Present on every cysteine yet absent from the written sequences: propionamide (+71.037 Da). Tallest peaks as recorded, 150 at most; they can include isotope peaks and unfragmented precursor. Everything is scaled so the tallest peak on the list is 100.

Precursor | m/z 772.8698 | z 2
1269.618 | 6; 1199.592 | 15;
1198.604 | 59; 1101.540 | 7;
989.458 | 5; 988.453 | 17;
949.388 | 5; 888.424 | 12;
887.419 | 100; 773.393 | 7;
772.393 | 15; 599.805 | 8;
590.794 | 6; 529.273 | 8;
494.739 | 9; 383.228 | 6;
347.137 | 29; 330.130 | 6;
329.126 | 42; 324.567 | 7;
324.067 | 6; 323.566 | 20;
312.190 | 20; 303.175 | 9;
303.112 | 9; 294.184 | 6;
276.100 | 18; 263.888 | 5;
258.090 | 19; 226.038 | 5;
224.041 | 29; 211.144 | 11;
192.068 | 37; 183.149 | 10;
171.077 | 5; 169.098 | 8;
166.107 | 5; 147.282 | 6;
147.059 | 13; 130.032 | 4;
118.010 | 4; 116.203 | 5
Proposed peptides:
  CTAPLTPSSSPEQR 99%
Mods: only the fixed ones
Monoisotopic mass: 1543.7301 Da
Mass error: -3.2 ppm
Explained intensity: 69%
Backbone bonds with an ion: 7 of 13
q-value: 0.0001
Annotated peaks:
m/z 147.059: a1
m/z 169.098: internal-AP
m/z 183.149: internal-PL-CO
m/z 211.144: internal-PL
m/z 258.090: b2-H2O
m/z 276.100: b2
m/z 303.175: y2
m/z 312.190: internal-PLT
m/z 329.126: b3-H2O
m/z 330.130: b3-H2O iso1
m/z 347.137: b3
m/z 383.228: internal-TAPL
m/z 494.739: y9++
m/z 529.273: y4
m/z 590.794: y11-H2O++
m/z 599.805: y11++
m/z 887.419: y8
m/z 888.424: y8 iso1
m/z 988.453: y9
m/z 989.458: y9 iso1
m/z 1101.540: y10
m/z 1198.604: y11
m/z 1269.618: y12

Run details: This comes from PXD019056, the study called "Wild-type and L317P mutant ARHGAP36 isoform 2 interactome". Sample source (organism): Mus musculus. Conditions of this sample: strain: NIH-3T3; material: fibroblast cells; treatment: retroviral transduction of ARHGAP36-LAP; time: 24 hours after transduction; medium: DMEM with 10% calf serum; extract: LAP tandem affinity purification (anti-GFP and S-protein beads), on-bead digest. Proteins were proteolysed with trypsin.